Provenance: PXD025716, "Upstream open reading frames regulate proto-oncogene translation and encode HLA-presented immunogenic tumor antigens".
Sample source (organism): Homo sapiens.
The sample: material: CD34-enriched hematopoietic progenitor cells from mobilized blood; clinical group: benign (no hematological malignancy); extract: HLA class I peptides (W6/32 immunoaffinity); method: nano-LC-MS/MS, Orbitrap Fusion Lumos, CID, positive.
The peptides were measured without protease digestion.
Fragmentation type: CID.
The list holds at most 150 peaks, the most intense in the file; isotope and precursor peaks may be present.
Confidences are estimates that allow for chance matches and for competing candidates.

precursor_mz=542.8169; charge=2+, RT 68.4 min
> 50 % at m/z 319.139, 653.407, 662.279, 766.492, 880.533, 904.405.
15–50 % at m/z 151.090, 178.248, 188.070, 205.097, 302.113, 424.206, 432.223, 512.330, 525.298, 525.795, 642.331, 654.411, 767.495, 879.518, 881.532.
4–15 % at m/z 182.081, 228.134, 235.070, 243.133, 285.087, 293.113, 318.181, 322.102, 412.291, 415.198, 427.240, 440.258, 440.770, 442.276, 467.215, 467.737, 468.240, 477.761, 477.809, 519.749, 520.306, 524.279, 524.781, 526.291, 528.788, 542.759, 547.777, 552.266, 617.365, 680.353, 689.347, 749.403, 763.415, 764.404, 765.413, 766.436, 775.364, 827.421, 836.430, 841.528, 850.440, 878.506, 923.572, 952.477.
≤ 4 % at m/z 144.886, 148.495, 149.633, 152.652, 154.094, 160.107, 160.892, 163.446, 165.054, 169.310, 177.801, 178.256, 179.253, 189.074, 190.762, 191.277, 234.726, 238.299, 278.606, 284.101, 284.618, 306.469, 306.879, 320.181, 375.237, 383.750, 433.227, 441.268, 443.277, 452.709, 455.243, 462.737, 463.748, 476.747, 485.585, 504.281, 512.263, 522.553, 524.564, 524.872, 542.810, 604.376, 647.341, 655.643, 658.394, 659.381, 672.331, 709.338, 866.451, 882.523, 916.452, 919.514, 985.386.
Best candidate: RAAQIILNW
Confidence: high
Next best: nothing close
PTMs: none; Precursor mass error: +0.3 ppm; Stretches of unproven order: R1-Q4
Annotation: 880.533 -> b8, 766.492 -> b7, 653.407 -> b6, 319.139 -> y2, 881.532 -> b8 13C, 432.223 -> y3, 205.097 -> y1, 767.495 -> b7 13C, 302.113 -> y2-NH3, 654.411 -> b6 13C, 427.240 -> b4, 440.770 -> b8^2, 415.198 -> y3-NH3, 433.227 -> y3 13C, 658.394 -> y5, 375.237 -> b7-NH3^2, 441.268 -> b8^2 13C, 383.750 -> b7^2
Further peaks fit a co-eluting peptide: KVFELM[+15.9949]TSL [z=2] - 320.181 -> y3, 467.215 -> y4, 504.281 -> b4, 617.365 -> b5, 709.338 -> y6, 764.404 -> b6, 952.477 -> b8